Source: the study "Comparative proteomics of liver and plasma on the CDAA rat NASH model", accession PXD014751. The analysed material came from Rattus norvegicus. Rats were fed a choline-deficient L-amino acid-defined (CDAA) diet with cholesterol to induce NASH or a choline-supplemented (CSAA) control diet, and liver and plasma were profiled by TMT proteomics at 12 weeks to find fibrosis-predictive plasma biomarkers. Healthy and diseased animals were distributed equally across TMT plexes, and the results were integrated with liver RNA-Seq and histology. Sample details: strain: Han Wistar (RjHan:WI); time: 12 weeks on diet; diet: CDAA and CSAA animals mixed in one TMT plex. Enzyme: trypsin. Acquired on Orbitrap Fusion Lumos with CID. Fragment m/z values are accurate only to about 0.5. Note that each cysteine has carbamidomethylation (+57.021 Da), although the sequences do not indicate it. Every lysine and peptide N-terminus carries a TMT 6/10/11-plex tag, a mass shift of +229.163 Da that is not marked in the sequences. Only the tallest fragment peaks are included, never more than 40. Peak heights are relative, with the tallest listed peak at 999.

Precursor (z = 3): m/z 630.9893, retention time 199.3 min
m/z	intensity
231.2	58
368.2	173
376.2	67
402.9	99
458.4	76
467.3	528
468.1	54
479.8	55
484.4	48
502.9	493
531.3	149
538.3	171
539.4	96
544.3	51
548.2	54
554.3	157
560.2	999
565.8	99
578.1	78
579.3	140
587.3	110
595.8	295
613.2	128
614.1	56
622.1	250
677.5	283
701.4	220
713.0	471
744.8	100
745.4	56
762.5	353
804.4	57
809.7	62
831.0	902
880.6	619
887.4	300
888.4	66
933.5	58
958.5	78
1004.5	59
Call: YWPQEAGEYAVHVL, 99%
Calculated monoisotopic mass: 1889.9515 Da
Share of listed intensity explained: 70%
From protein: Filamin A (Flna, A0A8I5ZV49)
Species: Rattus norvegicus
Cleavage: one end was not made by the enzyme
Order not fixed by the main ion series: Y1-W2, P3-Q4
Peak identities: 831.0 b12²⁺ | 880.6 b13²⁺ | 467.3 y4 | 502.9 b6²⁺ | 713.0 b10²⁺ | 762.5 b11²⁺ | 887.4 y8 | 595.8 b8²⁺ | 677.5 b9²⁺ | 701.4 y6 | 368.2 y3 | 538.3 y5 | 531.3 b7²⁺ | 579.3 b2 | 402.9 b4²⁺ | 958.5 y9 | 888.4 y8 13C | 1004.5 b6 | 933.5 b5 | 231.2 y2 | 804.4 b4 | 479.8 y9²⁺ | 468.1 y4 13C | 544.3 y10²⁺